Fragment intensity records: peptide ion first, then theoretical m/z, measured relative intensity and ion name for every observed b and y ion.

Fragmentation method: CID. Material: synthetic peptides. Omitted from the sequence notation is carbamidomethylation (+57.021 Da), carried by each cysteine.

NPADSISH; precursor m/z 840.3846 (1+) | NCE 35
{243.109, 0.07} = y_2+,
{283.140, 0.04} = b_3+,
{356.193, 0.10} = y_3+,
{398.167, 0.22} = b_4+,
{443.225, 0.55} = y_4+,
{485.199, 0.29} = b_5+,
{558.252, 0.60} = y_5+,
{598.283, 0.63} = b_6+,
{629.289, 1.00} = y_6+,
{685.315, 0.91} = b_7+,
{726.342, 0.57} = y_7+

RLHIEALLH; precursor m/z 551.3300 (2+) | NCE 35
{156.077, 0.08} = y_1+,
{269.161, 0.16} = y_2+,
{270.192, 0.04} = b_2+,
{291.666, 0.03} = y_5++,
{325.193, 0.03} = b_5++,
{348.208, 0.04} = y_6++,
{360.711, 0.20} = b_6++,
{382.245, 0.05} = y_3+,
{407.251, 0.04} = b_3+,
{416.737, 0.12} = y_7++,
{453.282, 0.15} = y_4+,
{473.279, 0.02} = y_8++,
{473.795, 0.04} = b_8++,
{520.335, 0.16} = b_4+,
{582.325, 0.04} = y_5+,
{649.378, 0.11} = b_5+,
{695.409, 0.02} = y_6+,
{720.415, 0.09} = b_6+,
{832.468, 0.02} = y_7+,
{833.499, 0.30} = b_7+,
{946.583, 1.00} = b_8+

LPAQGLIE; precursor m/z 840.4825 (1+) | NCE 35
{282.181, 0.03} = b_3+,
{410.240, 0.14} = b_4+,
{431.250, 0.01} = y_4+,
{467.261, 0.31} = b_5+,
{559.309, 0.09} = y_5+,
{580.345, 0.82} = b_6+,
{630.346, 0.04} = y_6+,
{693.429, 1.00} = b_7+,
{727.398, 0.17} = y_7+